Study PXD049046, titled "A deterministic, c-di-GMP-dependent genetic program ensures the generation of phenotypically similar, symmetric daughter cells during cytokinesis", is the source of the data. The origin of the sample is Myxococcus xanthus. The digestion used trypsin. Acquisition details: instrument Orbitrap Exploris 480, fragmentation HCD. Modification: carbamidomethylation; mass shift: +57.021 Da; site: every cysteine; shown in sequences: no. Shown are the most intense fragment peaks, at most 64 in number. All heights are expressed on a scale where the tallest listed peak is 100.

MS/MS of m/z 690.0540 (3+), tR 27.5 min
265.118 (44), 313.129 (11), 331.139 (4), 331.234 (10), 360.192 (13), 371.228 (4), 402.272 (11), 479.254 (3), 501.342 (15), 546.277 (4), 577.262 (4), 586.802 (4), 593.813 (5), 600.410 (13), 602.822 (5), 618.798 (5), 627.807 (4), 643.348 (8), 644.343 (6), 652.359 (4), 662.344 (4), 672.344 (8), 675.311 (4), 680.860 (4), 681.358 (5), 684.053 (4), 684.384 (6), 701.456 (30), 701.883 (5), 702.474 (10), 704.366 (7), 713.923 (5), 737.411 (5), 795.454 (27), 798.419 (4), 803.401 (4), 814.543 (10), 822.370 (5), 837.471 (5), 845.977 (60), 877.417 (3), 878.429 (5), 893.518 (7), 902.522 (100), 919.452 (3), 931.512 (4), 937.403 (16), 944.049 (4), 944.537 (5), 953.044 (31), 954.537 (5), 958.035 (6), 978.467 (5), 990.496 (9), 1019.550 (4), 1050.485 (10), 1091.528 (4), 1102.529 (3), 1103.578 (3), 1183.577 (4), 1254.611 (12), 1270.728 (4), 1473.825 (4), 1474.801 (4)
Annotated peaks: y3 (331.234); y4 (402.272); y5 (501.342); y6 (600.410); y7 (701.456); y8 (814.543); y14 (1270.728); y15++ (713.923); y16++ (795.454); y17++ (845.977); y18++ (902.522); y19++ (953.044); b2 (265.118); b4 (479.254); b6 (798.419); b11 (1183.577); b12 (1254.611); b12++ (627.807); y17-NH3++ (837.471); y18-H2O++ (893.518); y19-NH3++ (944.537); b3-H2O (360.192); p-H2O+++ (684.053); p-NH3+++ (684.384); int(TVVA) (371.228)
Shortlist:
1) YTLTYRPSGSGALTVVALAK, very high, 99%
Mods: none
Intensity explained: 67%
Bonds covered: 13 of 19
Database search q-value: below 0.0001
Protein's organism: Myxococcus xanthus
Precursor neutral mass: 2067.140 Da
Order taken from the database: P7-G11, L18-K20